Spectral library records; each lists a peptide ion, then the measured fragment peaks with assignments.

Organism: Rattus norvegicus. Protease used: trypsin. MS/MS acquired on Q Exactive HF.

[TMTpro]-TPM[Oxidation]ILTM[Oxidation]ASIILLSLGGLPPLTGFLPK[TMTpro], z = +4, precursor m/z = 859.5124
3436.644 | 62; 3434.261 | 89; 1925.985 | 86; 1621.923 | 80 "b12"; 1508.837 | 232 "b11"; 1445.774 | 57; 1377.742 | 422 "b10-H2O"; 1282.671 | 155 "b9"
1273.784 | 824 "y9"; 1264.659 | 478 "b9-H2O"; 1255.776 | 47 "y9-H2O"; 1195.639 | 280 "b8"; 1176.582 | 61; 1169.677 | 64; 1123.598 | 98; 1106.591 | 322 "b7-H2O"
1075.539 | 50; 977.565 | 199 "b6"; 966.593 | 44 "y6"; 876.519 | 282 "b5"; 872.483 | 61; 865.546 | 88 "y5"; 846.435 | 72; 841.547 | 68
824.469 | 74; 772.467 | 65; 771.514 | 47; 763.433 | 148 "b4"; 726.418 | 120; 661.456 | 69 "y3"; 650.350 | 58 "b3"; 613.334 | 59 "PPLTGF internal"
564.404 | 146; 561.300 | 55; 560.372 | 172; 548.373 | 999 "y2"; 539.377 | 864; 522.357 | 57; 480.281 | 89; 461.304 | 44
451.320 | 477 "y1"; 446.234 | 66; 409.245 | 51 "PPLT internal"; 406.261 | 75 "b1"; 392.246 | 50; 389.149 | 47; 388.288 | 58; 366.267 | 102
348.256 | 547; 323.225 | 83; 308.196 | 66 "LPP internal"; 305.215 | 124 "whole tag"; 248.194 | 45; 228.134 | 44 "LGG internal"; 215.139 | 43 "LT internal"; 211.144 | 65 "LP internal"
204.087 | 62; 184.073 | 76; 183.149 | 54 "LP-CO internal"; 175.119 | 91; 159.092 | 94; 138.055 | 55; 136.076 | 129; 120.081 | 279 "immonium F"
Assignment confidence: very strong

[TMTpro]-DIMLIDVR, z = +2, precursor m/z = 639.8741
1278.741 | 404 "p"; 1148.608 | 68; 1121.615 | 645; 1117.603 | 401; 1103.590 | 64; 1100.579 | 52; 1049.579 | 23; 1046.569 | 16
1005.561 | 298 "b6"; 974.533 | 14; 890.534 | 48 "b5"; 859.506 | 206 "y7"; 777.450 | 157 "b4"; 749.455 | 20 "a4"; 746.423 | 24 "y6"; 664.366 | 170 "b3"
636.371 | 13 "a3"; 615.383 | 13 "y5"; 533.325 | 71 "b2"; 505.330 | 13 "a2"; 420.241 | 109 "b1"; 389.212 | 20 "y3"; 372.187 | 24 "y3-NH3"; 358.216 | 12 "IML internal"
305.214 | 15 "whole tag"; 274.187 | 999 "y2"; 257.161 | 49 "y2-NH3"; 245.132 | 13 "IM internal"; 233.180 | 16; 230.170 | 22; 187.108 | 12; 175.119 | 167 "y1"
158.092 | 32 "y1-NH3"; 142.097 | 26; 116.071 | 12
Assignment confidence: very strong

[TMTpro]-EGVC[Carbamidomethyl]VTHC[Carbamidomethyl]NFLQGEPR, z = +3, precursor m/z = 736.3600
2207.135 | 243; 2189.036 | 65; 2143.145 | 999; 2050.012 | 240; 2048.012 | 164; 2012.010 | 61; 1986.020 | 640; 1983.010 | 547
1969.009 | 97; 1823.876 | 75; 1773.883 | 91; 1768.903 | 74; 1685.868 | 57; 1617.726 | 92 "y13"; 1570.839 | 152; 1508.694 | 170 "b10"
1480.699 | 120 "a10"; 1472.869 | 71; 1472.779 | 594; 1469.794 | 91; 1457.693 | 63 "y12"; 1455.750 | 108; 1361.625 | 133 "b9"; 1358.626 | 254 "y11"
1356.709 | 107; 1314.748 | 66; 1311.746 | 118; 1257.579 | 390 "y10"; 1247.580 | 71 "b8"; 1219.587 | 83 "a8"; 1200.618 | 74; 1120.520 | 570 "y9"
1087.552 | 69 "b7"; 1071.577 | 113; 1023.992 | 62; 960.490 | 304 "y8"; 950.494 | 321 "b6"; 932.484 | 135 "b6-H2O"; 878.414 | 70 "y15-H2O(2+)"; 849.446 | 192 "b5"
846.447 | 148 "y7"; 750.378 | 332 "b4"; 731.345 | 119; 699.379 | 115 "y6"; 659.369 | 124; 590.346 | 294 "b3"; 586.294 | 105 "y5"; 574.317 | 61
562.352 | 59 "a3"; 548.373 | 56; 491.279 | 89 "b2"; 458.236 | 87 "y4"; 451.320 | 86; 434.257 | 96 "b1"; 376.251 | 61; 348.257 | 61
323.225 | 90; 305.214 | 80 "whole tag"; 272.172 | 454 "y2"; 255.145 | 107 "y2-NH3"; 233.180 | 66; 230.170 | 97; 175.119 | 184 "y1"; 110.071 | 519 "immonium H"
Assignment confidence: very strong

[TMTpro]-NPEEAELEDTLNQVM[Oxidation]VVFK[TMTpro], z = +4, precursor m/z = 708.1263
1787.862 | 81 "b13"; 1769.845 | 66 "b13-H2O"; 1527.755 | 36 "b11-H2O"; 1432.677 | 68 "b10"; 1331.630 | 36 "b9"; 1216.602 | 92 "b8"; 1087.559 | 165 "b7"; 1042.630 | 71 "y6"
1018.557 | 69; 978.632 | 68 "y6-CH4SO"; 974.475 | 795 "b6"; 973.473 | 35; 946.481 | 39 "a6"; 943.561 | 194 "y5"; 879.562 | 185 "y5-CH4SO"; 845.432 | 559 "b5"
812.436 | 46; 796.525 | 238 "y4"; 776.433 | 44; 774.395 | 882 "b4"; 746.400 | 52 "a4"; 697.457 | 465 "y3"; 691.396 | 49; 682.391 | 51
665.452 | 41; 647.386 | 68; 645.353 | 607 "b3"; 628.326 | 65 "b3-NH3"; 617.358 | 106 "a3"; 598.388 | 999 "y2"; 597.386 | 61; 564.404 | 44
535.323 | 39; 516.310 | 54 "b2"; 489.213 | 46 "NQVM[Oxidation] internal"; 451.320 | 556 "y1"; 441.198 | 39; 419.257 | 674 "b1"; 418.254 | 43; 388.289 | 37
358.161 | 35 "LED internal"; 356.145 | 78 "PEE internal"; 348.257 | 55; 346.179 | 59 "VM[Oxidation]V internal"; 342.177 | 51 "NQV internal"; 330.130 | 35 "EEA internal"; 328.114 | 52; 323.225 | 39
312.120 | 34 "EEA-H2O internal"; 305.215 | 66 "whole tag"; 247.111 | 73 "VM[Oxidation] internal"; 243.134 | 75 "EL internal"; 243.109 | 82 "NQ internal"; 230.170 | 53; 227.103 | 62 "PE internal"; 219.116 | 55 "VM[Oxidation]-CO internal"
217.082 | 36 "DT internal"; 215.139 | 57 "TL internal"; 201.087 | 135 "EA internal"; 199.108 | 41 "PE-CO internal"; 197.128 | 34 "TL-H2O internal"; 166.086 | 37; 136.076 | 77; 120.081 | 183 "immonium F"
Assignment confidence: very strong